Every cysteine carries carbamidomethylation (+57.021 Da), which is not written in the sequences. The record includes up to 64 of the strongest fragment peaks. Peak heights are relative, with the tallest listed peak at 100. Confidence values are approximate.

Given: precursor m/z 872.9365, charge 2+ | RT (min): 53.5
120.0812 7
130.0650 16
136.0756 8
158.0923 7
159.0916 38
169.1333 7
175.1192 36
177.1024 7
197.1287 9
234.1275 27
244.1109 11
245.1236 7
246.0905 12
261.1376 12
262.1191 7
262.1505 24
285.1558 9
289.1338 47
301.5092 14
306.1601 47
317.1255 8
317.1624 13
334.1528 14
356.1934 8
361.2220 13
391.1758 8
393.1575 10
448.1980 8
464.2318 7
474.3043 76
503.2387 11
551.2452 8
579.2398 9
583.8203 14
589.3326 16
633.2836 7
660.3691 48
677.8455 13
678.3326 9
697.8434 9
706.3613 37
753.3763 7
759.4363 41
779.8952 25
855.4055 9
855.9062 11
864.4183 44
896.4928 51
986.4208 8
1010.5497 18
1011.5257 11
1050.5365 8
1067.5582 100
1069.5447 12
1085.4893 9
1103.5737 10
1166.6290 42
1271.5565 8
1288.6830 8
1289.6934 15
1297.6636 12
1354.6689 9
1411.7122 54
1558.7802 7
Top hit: WFGGMVGNHVADLVSR, probability 99%
Calculated mass: 1743.8515 Da
Error: +4.0 ppm
Bonds covered: 15 of 15
Source protein: TIGR03842 family LLM class F420-dependent oxidoreductase (OGH68_30790, A0ABY6IHN0)
Position in protein: 222-237
Organism: Streptomyces peucetius
Precursor neutral mass: 1743.858 Da
Stretches of unproven order: none
Peak identities:
m/z 120.08: immonium F
m/z 158.09: y1-NH3+
m/z 159.09: immonium W
m/z 175.12: y1+
m/z 245.12: y2-NH3+
m/z 246.09: internal GGM
m/z 262.12: internal FGG
m/z 262.15: y2+
m/z 306.16: a2+
m/z 334.15: b2+
m/z 361.22: y3+
m/z 391.18: b3+
m/z 393.16: internal FGGM
m/z 448.20: b4+
m/z 474.30: y4+
m/z 551.25: a5+
m/z 579.24: b5+
m/z 583.82: y11++
m/z 589.33: y5+
m/z 660.37: y6+
m/z 677.85: y13++
m/z 697.84: y14-NH3++
m/z 706.36: y14++
m/z 759.44: y7+
m/z 779.90: y15++
m/z 864.42: precursor-NH3++
m/z 896.49: y8+
m/z 986.42: b9+
m/z 1010.55: y9+
m/z 1050.54: y10-NH3+
m/z 1067.56: y10+
m/z 1085.49: b10+
m/z 1166.63: y11+
m/z 1271.56: b12+
m/z 1297.66: y12+
m/z 1354.67: y13+
m/z 1411.71: y14+
m/z 1558.78: y15+

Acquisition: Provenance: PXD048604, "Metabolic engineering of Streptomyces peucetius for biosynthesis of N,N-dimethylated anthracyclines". Species of origin: Streptomyces peucetius subsp. caesius. Enzyme: trypsin. The measurements used Q Exactive HF as the mass spectrometer and HCD for fragmentation.